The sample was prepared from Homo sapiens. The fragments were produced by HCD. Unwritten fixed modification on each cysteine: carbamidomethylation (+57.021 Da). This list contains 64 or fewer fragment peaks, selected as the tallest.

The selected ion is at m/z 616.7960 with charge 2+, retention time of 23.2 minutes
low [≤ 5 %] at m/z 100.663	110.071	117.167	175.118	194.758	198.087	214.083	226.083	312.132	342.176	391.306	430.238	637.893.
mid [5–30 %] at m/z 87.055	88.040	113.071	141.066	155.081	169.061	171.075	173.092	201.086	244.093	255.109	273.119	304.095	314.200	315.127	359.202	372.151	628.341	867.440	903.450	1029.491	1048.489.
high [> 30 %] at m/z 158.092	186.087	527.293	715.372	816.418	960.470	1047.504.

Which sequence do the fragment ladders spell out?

The precursor ion at m/z 616.7960 carries charge 2+, so its neutral mass is 1231.577 Da.

The y series goes from the C-terminus, and its starting value is water plus a proton (19.018):
y1 175.118: +156.100 = R
y3 359.202: +184.084 = maybe P + S; order not shown
y4 430.238: +71.036 = A
y5 527.293: +97.055 = P
y6 628.341: +101.048 = T
y7 715.372: +87.031 = S
y8 816.418: +101.046 = T
y9 903.450: +87.032 = S
y10 960.470: +57.020 = G
y11 1047.504: +87.034 = S
Gap from the last y ion to MH+: 185.08 = maybe A + N, or G + Q; order not shown

b series, N-terminal end first, starting from the mass of a proton (1.007):
b2 186.087: +185.080 = maybe A + N, or G + Q; order not shown
b3 273.119: +87.032 = S

Together the steps give (185.080 Da)SGSTSTPA(184.084 Da)R, with each open stretch written as its mass.

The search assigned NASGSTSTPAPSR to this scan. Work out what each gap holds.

185.080: NA, 185.080 by calculation
184.084: PS, 184.085 by calculation
The peptide's calculated mass is 1231.579 Da.

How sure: 99%
Explained peaks: 87.055 = a1, 158.092 = a2, 169.061 = b2-NH3, 175.118 = y1, 186.087 = b2, 255.109 = b3-H2O, 273.119 = b3, 312.132 = b4-H2O, 342.176 = y3-NH3, 359.202 = y3, 430.238 = y4, 527.293 = y5, 628.341 = y6, 715.372 = y7, 816.418 = y8, 903.450 = y9, 960.470 = y10, 1029.491 = y11-H2O, 1047.504 = y11